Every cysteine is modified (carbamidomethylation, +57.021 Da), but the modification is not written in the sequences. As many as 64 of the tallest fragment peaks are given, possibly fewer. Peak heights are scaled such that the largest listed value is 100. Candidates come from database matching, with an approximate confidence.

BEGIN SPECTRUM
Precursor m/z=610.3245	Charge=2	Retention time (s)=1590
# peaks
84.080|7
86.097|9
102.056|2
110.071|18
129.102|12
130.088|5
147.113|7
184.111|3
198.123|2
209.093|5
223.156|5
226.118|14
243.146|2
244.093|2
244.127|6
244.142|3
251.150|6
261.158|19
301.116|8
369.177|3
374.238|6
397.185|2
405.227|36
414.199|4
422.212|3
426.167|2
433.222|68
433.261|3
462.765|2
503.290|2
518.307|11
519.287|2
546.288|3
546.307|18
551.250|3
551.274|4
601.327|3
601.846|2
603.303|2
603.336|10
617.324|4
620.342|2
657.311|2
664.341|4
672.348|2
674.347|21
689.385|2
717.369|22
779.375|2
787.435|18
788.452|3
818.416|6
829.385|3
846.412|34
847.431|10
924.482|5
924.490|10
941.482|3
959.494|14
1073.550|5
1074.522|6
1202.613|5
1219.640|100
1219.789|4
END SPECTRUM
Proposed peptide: [-17.0265]-QALHLGNEINK - 99%
Elemental formula: C53H86N16O17 | Theoretical neutral mass: 1218.6357 Da | Share of listed intensity explained: 84% | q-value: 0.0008 | Order not fixed by the main ion series: Q1-A2
Assigned peaks:
  84.080 K-NH3 immonium
  86.097 L/I immonium
  102.056 E immonium
  110.071 H immonium
  129.102 y1-H2O
  130.088 y1-NH3
  147.113 y1
  223.156 internal LH-CO
  243.146 y2-H2O
  244.093 internal NE
  244.127 y2-NH3
  251.150 internal LH
  261.158 y2
  301.116 internal GNE
  374.238 y3
  405.227 a4
  414.199 internal LGNE
  433.222 b4
  503.290 y4
  518.307 a5
  519.287 y9++
  546.288 y10-NH3++
  546.307 b5
  601.327 prec-H2O++
  603.336 b6
  617.324 y5
  657.311 y6-NH3
  674.347 y6
  717.369 b7
  787.435 y7
  818.416 a8
  829.385 b8-NH3
  846.412 b8
  924.490 y8
  941.482 b9-H2O
  959.494 b9
  1073.550 b10
  1219.640 prec

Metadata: Derived from Schistosoma haematobium. Experimental condition: run type: fraction series; strain: Egyptian strain; extract: OFFGEL fraction, trypsin digest; fraction: 8. Proteins were proteolysed with trypsin. The instrument used was TripleTOF 5600.